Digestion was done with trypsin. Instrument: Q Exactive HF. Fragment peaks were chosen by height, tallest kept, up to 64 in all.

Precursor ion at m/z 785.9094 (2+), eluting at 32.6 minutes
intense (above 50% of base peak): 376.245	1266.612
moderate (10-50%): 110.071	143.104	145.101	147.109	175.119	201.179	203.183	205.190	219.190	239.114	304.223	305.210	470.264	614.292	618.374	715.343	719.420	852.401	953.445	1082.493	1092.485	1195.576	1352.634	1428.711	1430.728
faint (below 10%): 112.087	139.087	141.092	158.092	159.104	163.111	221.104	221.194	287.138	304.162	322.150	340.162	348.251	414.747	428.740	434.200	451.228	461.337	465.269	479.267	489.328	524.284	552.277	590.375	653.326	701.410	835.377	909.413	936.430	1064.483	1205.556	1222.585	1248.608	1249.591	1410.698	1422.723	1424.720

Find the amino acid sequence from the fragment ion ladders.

A neutral mass of 1569.804 Da follows from the precursor at m/z 785.9094 with charge 2+.

y fragments, read from the C-terminus, starting with one water and one proton (19.018):
y1 175.119: +156.101 = R
y2 304.162: +129.043 = E
y3 451.228: +147.066 = F
y4 614.292: +163.064 = Y
y5 715.343: +101.051 = T
y6 852.401: +137.058 = H
y7 953.445: +101.044 = T
y8 1082.493: +129.048 = E
y9 1195.576: +113.083 = L/I
Between the last y ion and the whole peptide (MH+): 375.24 = A with the terminal +304.21

The b-ion series, read from the N-terminus, with a start of 1.007 (one proton):
b1 376.245: +375.238 = A with the terminal +304.21
b2 489.328: +113.083 = L/I
b3 618.374: +129.046 = E
b4 719.420: +101.046 = T

The sequence assigned to this spectrum is (+304.21)-ALETHTYFER, and its computed mass is 1569.809 Da. Caveat: nothing in these steps tells L from I.

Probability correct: 99%
Labelled peaks:
mz,ion
175.119,y1
304.162,y2
451.228,y3
614.292,y4
715.343,y5
852.401,y6
953.445,y7
1082.493,y8
1195.576,y9
376.245,b1
489.328,b2
618.374,b3
719.420,b4
428.740,b5(2+)
479.267,b6(2+)
158.092,y1-NH3
287.138,y2-NH3
434.200,y3-NH3
835.377,y6-NH3
936.430,y7-NH3
1064.483,y8-H2O
701.410,b4-H2O
470.264,b6-H2O(2+)
348.251,a1
461.337,a2
590.375,a3
221.104,int. TH-H2O
239.114,int. TH
322.150,int. THT-H2O
340.162,int. THT
110.071,imm(H)
112.087,imm(R-NH3)
305.210,tag ion